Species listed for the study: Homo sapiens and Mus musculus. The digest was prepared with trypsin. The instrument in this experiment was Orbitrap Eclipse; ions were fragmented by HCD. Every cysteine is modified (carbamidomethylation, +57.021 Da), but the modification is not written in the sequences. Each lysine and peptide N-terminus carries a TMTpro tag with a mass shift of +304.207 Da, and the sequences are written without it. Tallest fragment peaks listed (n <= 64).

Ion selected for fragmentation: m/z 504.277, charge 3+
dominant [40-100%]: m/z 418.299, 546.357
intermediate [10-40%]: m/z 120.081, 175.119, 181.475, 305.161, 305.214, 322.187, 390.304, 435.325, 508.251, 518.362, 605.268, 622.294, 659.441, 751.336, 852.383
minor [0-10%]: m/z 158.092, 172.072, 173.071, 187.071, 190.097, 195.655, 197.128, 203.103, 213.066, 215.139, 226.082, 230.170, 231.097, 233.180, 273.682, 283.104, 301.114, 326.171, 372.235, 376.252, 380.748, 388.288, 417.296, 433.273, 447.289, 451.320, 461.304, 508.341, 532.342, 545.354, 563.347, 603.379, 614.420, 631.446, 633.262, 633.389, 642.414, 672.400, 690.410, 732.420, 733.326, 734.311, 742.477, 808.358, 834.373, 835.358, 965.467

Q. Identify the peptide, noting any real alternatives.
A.
1) LQITENGEFR (prob. 0.99)

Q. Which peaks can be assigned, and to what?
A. 175.119 y1; 322.187 y2; 508.251 y4; 622.294 y5; 751.336 y6; 852.383 y7; 965.467 y8; 418.299 b1; 546.357 b2; 659.441 b3; 158.092 y1-17; 305.161 y2-17; 605.268 y5-17; 733.326 y6-18; 734.311 y6-17; 834.373 y7-18; 835.358 y7-17; 642.414 b3-17; 742.477 b4-18; 390.304 a1; 518.362 a2; 631.446 a3; 172.072 internal-NG; 187.071 internal-GE; 197.128 internal-IT-18; 203.103 internal-TE-28; 215.139 internal-IT; 231.097 internal-TE; 283.104 internal-ENG-18; 301.114 internal-ENG; 120.081 immonium F; 305.214 intact tag

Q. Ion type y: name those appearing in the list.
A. y1, y2, y4, y5, y6, y7 and y8.